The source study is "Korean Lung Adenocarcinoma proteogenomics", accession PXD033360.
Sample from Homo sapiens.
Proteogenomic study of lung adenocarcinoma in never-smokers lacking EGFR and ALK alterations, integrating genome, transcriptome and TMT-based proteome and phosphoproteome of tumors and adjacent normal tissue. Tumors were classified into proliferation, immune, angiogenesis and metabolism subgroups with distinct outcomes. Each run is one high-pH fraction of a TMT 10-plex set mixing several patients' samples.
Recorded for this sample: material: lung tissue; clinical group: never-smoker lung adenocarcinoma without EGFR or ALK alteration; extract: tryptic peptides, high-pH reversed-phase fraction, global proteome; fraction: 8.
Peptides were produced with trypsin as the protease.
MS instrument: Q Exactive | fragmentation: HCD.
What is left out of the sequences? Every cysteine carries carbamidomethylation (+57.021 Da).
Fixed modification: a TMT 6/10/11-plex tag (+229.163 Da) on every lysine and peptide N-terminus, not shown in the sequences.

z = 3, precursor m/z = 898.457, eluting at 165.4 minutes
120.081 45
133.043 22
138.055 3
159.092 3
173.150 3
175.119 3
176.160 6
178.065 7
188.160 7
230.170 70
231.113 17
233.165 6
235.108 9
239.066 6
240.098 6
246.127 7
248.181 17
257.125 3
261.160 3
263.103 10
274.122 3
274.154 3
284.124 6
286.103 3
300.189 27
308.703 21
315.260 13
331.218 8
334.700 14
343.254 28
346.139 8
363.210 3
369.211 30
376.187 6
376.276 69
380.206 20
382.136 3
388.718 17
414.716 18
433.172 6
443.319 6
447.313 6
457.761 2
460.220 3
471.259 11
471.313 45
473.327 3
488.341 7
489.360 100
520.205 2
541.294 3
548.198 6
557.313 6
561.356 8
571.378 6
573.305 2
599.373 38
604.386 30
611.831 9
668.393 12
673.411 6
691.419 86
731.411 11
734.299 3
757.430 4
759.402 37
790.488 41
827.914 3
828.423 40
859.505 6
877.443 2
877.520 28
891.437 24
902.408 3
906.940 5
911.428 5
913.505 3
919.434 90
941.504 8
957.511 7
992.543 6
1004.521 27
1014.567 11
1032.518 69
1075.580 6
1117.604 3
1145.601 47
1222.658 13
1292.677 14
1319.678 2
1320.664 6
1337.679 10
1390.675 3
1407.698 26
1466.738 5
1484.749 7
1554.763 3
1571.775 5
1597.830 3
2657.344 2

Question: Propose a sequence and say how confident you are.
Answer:
1. LQQCCILFDFM[Oxidation]DSVSDLK 90%

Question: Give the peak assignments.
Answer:
120.081 → imm F
133.043 → imm C(cam)
230.170 → whole tag
233.165 → internal LF-CO
235.108 → internal FD-CO
246.127 → internal CI-CO
257.125 → internal QQ
261.160 → internal LF
263.103 → internal FD
274.122 → internal CI
315.260 → a1
343.254 → b1
376.187 → internal LFD
376.276 → y1
443.319 → a2
471.313 → b2
489.360 → y2
571.378 → a3
599.373 → b3
604.386 → y3
673.411 → y4-H2O
691.419 → y4
731.411 → a4
759.402 → b4
790.488 → y5
859.505 → y6-H2O
877.520 → y6
891.437 → a5
902.408 → b5-NH3
919.434 → b5
992.543 → y7
1004.521 → a6
1032.518 → b6
1075.580 → y8-CH4SO
1117.604 → a7
1145.601 → b7
1222.658 → y9-CH4SO
1292.677 → b8
1337.679 → y10-CH4SO
1390.675 → b9-NH3
1407.698 → b9
1484.749 → y11-CH4SO
1554.763 → b10
1597.830 → y12-CH4SO